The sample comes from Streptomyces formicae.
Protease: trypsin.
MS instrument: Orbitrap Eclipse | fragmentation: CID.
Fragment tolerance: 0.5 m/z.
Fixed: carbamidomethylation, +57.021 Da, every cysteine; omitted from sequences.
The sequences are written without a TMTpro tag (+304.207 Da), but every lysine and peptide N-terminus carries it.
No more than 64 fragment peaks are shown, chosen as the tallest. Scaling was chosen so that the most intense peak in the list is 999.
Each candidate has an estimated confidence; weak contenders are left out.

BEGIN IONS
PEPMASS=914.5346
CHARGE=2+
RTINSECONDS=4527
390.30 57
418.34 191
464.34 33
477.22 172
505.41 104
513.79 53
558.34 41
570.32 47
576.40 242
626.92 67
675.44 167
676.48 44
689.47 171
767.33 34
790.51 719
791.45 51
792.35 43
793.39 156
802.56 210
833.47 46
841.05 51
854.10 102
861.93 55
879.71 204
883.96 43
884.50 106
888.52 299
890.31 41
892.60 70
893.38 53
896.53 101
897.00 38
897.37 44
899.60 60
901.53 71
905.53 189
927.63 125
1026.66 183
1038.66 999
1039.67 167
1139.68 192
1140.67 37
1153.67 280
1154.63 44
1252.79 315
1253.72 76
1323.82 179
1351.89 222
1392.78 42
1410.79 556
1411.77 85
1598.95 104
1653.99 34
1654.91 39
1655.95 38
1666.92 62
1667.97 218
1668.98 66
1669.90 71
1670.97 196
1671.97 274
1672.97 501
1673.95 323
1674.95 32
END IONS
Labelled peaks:
mz,ion
477.22,y5
689.47,y7
802.56,y8
901.53,y9
1038.66,y10
1153.67,y11
1252.79,y12
1323.82,y13
1410.79,y14
418.34,b1
505.41,b2
675.44,b4
790.51,b5
927.63,b6
1026.66,b7
1139.68,b8
1351.89,b10
1653.99,b14
884.50,y9-NH3
1392.78,y14-H2O
390.30,a1
899.60,a6
576.40,y6 or b3
905.53,prec-H2O++
676.48,b4 isotope
791.45,b5 isotope
1039.67,y10 isotope
1140.67,b8 isotope
1154.63,y11 isotope
1253.72,y12 isotope
1411.77,y14 isotope
1654.91,b14 isotope
Likeliest peptide: LSAVDHVILVGGSTR
Confidence in the match: almost certain, 99%
Close rivals: nothing close
Theoretical neutral mass: 1827.0539 Da; Precursor error: +0.4 ppm; Source protein: Chaperone protein DnaK (dnaK, A0A291QK95); Residues: 307-321; Protein's organism: Streptomyces formicae; Observed mass: 1827.055 Da; Stretches of unproven order: L9-V10, G11-T14